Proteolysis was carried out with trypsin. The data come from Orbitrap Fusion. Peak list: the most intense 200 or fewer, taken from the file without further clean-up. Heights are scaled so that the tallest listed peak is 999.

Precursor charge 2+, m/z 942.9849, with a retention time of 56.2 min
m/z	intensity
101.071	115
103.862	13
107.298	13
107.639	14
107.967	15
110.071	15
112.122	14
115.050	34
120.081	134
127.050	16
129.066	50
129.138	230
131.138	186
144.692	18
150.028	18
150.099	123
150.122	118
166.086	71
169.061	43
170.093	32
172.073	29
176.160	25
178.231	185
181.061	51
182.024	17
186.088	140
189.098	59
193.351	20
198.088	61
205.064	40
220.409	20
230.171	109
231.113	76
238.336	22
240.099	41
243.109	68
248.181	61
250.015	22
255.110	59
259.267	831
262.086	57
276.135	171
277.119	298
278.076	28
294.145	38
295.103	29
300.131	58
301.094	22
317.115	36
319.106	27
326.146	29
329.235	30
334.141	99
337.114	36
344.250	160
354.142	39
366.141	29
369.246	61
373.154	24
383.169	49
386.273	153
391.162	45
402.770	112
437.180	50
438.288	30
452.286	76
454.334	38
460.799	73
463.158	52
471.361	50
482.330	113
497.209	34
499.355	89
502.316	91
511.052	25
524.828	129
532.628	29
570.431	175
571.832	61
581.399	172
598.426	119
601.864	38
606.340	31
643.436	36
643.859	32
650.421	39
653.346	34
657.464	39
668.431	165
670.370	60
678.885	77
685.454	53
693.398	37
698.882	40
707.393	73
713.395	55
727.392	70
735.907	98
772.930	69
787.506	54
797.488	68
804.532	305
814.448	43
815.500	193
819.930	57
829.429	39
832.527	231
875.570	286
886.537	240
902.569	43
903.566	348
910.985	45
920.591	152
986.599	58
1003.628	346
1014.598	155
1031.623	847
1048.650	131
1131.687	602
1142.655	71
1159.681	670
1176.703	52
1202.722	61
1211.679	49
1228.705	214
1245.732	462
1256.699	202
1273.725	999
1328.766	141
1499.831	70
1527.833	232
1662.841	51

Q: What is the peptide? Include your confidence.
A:
  (+229.16)-RLVSFAQQNM(+15.99)GGGQF	almost certain

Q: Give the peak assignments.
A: 1273.725 (b9), 1031.623 (b7), 1159.681 (b8), 1131.687 (a8), 1245.732 (a9), 903.566 (b6), 1003.628 (a7), 804.532 (a5), 277.119 (y2-NH3), 875.570 (a6), 886.537 (b6-NH3), 1527.833 (b13-CH4SO), 832.527 (b5), 129.138 (reporter), 1256.699 (b9-NH3), 815.500 (b5-NH3), 131.138 (reporter), 570.431 (a3), 581.399 (b3-NH3), 276.135 (y2-H2O), 668.431 (b4-NH3), 1014.598 (b7-NH3), 386.273 (b1), 186.088 (int. GQ), 120.081 (imm. F), 598.426 (b3), 101.071 (imm. Q), 482.330 (b2-NH3), 230.171 (tag ion), 334.141 (y3-NH3), 499.355 (b2), 166.086 (y1), 1142.655 (b8-NH3), 243.109 (int. QN), 571.832 (b8-NH3^2+), 300.131 (int. GGGQ), 262.086 (int. NM(+15.99)), 685.454 (b4), 471.361 (a2), 391.162 (y4-NH3), 910.985 (parent-CH4SO^2+), 205.064 (int. M(+15.99)G), 657.464 (a4), 294.145 (y2), 115.050 (int. GG), 172.073 (int. GGG), 319.106 (int. NM(+15.99)G)